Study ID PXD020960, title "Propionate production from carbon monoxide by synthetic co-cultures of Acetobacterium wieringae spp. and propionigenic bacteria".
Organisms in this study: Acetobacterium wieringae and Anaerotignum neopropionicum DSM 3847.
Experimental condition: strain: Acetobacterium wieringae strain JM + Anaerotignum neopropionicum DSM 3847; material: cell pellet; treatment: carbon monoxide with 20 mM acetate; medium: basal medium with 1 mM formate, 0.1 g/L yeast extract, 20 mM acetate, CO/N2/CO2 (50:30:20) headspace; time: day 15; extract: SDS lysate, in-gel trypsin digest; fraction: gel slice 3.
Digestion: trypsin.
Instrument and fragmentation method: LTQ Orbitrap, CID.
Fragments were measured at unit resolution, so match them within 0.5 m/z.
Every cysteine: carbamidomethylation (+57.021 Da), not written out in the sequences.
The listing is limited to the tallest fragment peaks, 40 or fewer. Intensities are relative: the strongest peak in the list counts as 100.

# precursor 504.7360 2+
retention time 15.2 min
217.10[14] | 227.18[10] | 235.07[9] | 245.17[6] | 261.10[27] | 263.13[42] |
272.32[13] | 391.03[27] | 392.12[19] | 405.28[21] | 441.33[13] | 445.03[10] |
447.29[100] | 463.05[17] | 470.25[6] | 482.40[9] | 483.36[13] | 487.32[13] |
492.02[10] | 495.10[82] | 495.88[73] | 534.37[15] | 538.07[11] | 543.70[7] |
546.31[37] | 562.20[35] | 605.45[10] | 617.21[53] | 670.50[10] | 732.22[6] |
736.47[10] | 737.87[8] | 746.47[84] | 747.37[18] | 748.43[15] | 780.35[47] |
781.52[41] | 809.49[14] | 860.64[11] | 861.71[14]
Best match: FDEAVGENK - 0.99
Mods: none
Elemental formula: C43H65N11O17
Cleavages seen: 5 of 8
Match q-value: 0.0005
Protein: Phage minor structural protein GP20 (CLNEO_07220, A0A136WG11)
Residues: 97-105
Residues the ladder does not order: F1-D2, G6-E7, N8-K9
Interpreted peaks:
* 261.10 = y2
* 447.29 = y4
* 546.31 = y5
* 617.21 = y6
* 746.47 = y7
* 263.13 = b2
* 463.05 = b4
* 562.20 = b5
* 245.17 = b2-H2O
* 235.07 = a2
* 747.37 = y7 isotope